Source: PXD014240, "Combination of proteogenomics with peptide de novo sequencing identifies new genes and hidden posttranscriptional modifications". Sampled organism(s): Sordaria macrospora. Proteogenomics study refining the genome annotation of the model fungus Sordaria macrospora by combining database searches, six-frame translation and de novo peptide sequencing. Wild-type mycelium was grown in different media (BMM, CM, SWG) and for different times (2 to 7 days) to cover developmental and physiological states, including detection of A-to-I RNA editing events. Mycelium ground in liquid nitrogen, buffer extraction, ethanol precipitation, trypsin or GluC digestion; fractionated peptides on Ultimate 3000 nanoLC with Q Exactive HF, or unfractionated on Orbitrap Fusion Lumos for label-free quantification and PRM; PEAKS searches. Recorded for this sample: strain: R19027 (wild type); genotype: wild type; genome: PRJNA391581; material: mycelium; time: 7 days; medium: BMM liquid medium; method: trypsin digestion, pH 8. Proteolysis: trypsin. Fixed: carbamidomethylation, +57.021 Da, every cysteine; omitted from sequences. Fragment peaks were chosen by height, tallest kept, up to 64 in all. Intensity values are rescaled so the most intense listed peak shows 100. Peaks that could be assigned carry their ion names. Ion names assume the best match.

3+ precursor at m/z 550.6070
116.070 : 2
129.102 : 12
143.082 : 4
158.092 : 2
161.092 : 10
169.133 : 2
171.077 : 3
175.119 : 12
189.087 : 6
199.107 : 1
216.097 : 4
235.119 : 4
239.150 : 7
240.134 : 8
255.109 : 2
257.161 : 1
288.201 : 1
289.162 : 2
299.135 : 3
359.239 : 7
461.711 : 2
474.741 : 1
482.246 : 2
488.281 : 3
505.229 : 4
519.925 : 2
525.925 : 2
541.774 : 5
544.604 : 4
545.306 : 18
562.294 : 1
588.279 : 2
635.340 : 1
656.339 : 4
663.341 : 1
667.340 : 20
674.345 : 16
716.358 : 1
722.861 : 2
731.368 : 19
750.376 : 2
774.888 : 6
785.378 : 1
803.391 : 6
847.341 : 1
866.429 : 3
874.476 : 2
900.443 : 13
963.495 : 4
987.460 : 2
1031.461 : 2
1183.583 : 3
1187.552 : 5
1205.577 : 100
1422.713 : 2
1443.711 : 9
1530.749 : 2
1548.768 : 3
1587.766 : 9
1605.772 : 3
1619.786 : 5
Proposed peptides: no peptide assigned
Measured neutral mass: 1648.799 Da